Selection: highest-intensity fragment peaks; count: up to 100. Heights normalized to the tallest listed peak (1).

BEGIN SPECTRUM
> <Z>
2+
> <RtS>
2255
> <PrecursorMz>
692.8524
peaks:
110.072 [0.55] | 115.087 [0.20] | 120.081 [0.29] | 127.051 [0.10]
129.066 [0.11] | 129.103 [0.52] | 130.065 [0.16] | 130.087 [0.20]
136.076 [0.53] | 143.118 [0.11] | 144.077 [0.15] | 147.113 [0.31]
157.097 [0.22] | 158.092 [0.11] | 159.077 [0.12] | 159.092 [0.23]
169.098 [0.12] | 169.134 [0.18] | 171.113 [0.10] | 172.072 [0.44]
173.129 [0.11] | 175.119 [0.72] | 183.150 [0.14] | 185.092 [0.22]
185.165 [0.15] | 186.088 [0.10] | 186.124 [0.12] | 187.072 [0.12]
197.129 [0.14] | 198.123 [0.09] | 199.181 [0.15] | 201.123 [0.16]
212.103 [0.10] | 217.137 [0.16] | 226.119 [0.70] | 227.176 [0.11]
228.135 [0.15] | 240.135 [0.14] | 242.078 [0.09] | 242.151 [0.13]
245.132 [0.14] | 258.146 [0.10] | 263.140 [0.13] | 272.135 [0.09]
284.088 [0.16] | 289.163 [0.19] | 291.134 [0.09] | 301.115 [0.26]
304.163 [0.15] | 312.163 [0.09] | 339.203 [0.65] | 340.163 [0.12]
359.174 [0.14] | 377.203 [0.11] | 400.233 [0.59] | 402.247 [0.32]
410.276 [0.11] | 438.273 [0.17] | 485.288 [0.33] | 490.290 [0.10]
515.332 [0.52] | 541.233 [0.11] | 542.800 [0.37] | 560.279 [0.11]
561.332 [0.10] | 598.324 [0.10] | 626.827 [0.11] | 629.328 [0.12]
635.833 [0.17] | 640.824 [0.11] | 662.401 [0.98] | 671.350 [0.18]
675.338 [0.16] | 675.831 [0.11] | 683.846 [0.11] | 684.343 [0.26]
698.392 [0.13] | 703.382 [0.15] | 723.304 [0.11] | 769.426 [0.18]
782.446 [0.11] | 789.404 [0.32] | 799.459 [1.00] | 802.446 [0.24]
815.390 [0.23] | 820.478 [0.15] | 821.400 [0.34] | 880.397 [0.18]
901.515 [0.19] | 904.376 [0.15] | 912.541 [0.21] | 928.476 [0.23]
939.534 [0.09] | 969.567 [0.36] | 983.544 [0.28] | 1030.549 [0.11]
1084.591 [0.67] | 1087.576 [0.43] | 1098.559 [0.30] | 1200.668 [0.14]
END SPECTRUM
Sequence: NGEN[+0.9840]GIHFLLNR
Confidence: secure
Precursor mass error: +0.5 ppm; Matched intensity: 44%; Bonds covered: 11 of 11; Taxon: Homo sapiens; Residues whose order the peaks leave open: none
Assigned peaks:
| m/z | ion |
|---|---|
| 110.072 | imm H |
| 120.081 | imm F |
| 143.118 | internal-GI-CO |
| 144.077 | a2 |
| 158.092 | y1-NH3 |
| 159.077 | internal-GE-CO |
| 171.113 | internal-GI |
| 172.072 | b2 |
| 175.119 | y1 |
| 187.072 | internal-GE |
| 199.181 | internal-LL-CO |
| 227.176 | internal-LL |
| 228.135 | internal-LN |
| 272.135 | y2-NH3 |
| 284.088 | b3-NH3 |
| 289.163 | y2 |
| 301.115 | b3 |
| 400.233 | y6^2+ |
| 402.247 | y3 |
| 485.288 | y8^2+ |
| 515.332 | y4 |
| 542.800 | y9^2+ |
| 626.827 | y11-H2O^2+ |
| 635.833 | y11^2+ |
| 662.401 | y5 |
| 683.846 | p-H2O^2+ |
| 684.343 | p-NH3^2+ |
| 723.304 | b7 |
| 799.459 | y6 |
| 912.541 | y7 |
| 969.567 | y8 |
| 1084.591 | y9 |

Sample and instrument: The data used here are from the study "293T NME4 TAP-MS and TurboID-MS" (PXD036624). The sample is from Homo sapiens. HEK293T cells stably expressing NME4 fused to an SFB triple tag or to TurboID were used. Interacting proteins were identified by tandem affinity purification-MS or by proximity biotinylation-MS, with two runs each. Recorded for this sample: strain: HEK293T; material: cells; treatment: bait: NME4. Proteins were subjected to digestion with trypsin. Mass spectrometer Q Exactive HF, fragmentation HCD.